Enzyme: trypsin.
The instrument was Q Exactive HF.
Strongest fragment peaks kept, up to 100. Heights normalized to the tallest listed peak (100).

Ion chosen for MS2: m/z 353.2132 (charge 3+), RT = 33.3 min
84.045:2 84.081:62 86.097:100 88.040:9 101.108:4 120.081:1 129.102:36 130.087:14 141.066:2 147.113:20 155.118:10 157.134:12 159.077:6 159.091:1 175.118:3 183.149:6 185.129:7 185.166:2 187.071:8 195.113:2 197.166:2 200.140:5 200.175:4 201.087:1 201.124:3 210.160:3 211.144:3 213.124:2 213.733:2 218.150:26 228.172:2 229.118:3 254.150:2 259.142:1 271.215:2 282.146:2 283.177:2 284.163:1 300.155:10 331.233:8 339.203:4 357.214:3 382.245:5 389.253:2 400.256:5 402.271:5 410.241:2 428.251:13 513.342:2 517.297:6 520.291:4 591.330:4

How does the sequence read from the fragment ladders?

Neutral mass 1056.618 Da (precursor m/z 353.2132, 3+).

Beginning at water plus a proton (19.018), read the y ions from the C-terminus:
y1 147.113: +128.095 = K
y2 218.150: +71.037 = A
y3 331.233: +113.083 = L/I
y4 402.271: +71.038 = A
y5 517.297: +115.026 = D
How far from the last y ion to MH+? 540.33 = a stretch that the mass alone does not identify

Starting from a proton (1.007), the b series reads from the N-terminus:
b2 228.172: +227.165 = possibly K + V (order not shown)
b3 357.214: +129.042 = E
b4 428.251: +71.037 = A

Given the precursor mass, the b ion at 428.251 and the y ion at 517.297 break bonds that are 113.08 apart: L/I

These steps get as far as (227.165 Da)EALDALAK, leaving the gaps open. L is written for L/I.

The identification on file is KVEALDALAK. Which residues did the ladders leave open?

KV accounts for the 227.165 gap (calc. 227.163).
Total: 1056.618 Da calculated, 1056.618 Da from the precursor.

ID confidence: 99%
Peak identities: Imm-L/I = 86.097, Imm-K-NH3 = 84.081, y1-H2O = 129.102, y2 = 218.150, y1 = 147.113, y1-NH3 = 130.087, b4 = 428.251, AL-CO internal = 157.134, VEA internal = 300.155, Imm-D = 88.040, y3 = 331.233, DA internal = 187.071, AL internal = 185.129, DA-CO internal = 159.077, y5 = 517.297, y4 = 402.271, y2-H2O = 200.140, a4 = 400.256, a1 = 101.108, b3-H2O = 339.203, a2 = 200.175, y2-NH3 = 201.124, b3 = 357.214, b2-H2O = 210.160, VE internal = 229.118, b2-NH3 = 211.144, b4-H2O = 410.241, VEA-H2O internal = 282.146, b2 = 228.172, Imm-E-H2O = 84.045, EA internal = 201.087